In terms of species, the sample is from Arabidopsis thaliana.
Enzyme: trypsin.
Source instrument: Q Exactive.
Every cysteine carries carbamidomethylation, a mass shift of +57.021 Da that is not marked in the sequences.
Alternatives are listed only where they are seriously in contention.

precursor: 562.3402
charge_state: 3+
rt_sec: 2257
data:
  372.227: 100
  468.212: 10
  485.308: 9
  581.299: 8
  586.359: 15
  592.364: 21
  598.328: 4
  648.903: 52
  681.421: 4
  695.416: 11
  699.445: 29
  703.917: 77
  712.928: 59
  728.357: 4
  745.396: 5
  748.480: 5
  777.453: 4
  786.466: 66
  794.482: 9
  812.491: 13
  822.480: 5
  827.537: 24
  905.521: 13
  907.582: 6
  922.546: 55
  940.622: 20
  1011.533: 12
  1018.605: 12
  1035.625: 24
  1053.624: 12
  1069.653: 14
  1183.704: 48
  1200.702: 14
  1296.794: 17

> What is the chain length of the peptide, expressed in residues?
Residue count: 14.

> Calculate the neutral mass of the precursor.
1683.999 Da, obtained as 3 × (m/z − 1.00728).

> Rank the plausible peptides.
LFQLNELKLTIPQK, 0.99

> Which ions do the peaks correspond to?
372.227 y3, 703.917 y12-H2O++, 786.466 y13++, 712.928 y12++, 648.903 y11++, 1183.704 y10, 699.445 y6, 827.537 y7, 592.364 y10++, 940.622 y8, 1296.794 y11, 586.359 y5, 1069.653 y9, 1200.702 b10, 485.308 y4, 745.396 b6, 598.328 b5-H2O, 777.453 y13-H2O++, 728.357 b6-NH3, 681.421 y6-H2O

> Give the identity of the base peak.
The ion observed at m/z 372.227 is y3. It represents the last 3 residues (PQK), charge 1+.

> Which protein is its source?
D-glycerate 3-kinase, chloroplastic (GLYK, Q944I4), residues 162 to 175 (shared; other genes: 2).

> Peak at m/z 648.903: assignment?
m/z 648.903 = y11++; the last 11 residues (LNELKLTIPQK), charge 2+.

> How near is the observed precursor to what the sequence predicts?
theoretical_mz=562.3381; error=+3.8 ppm.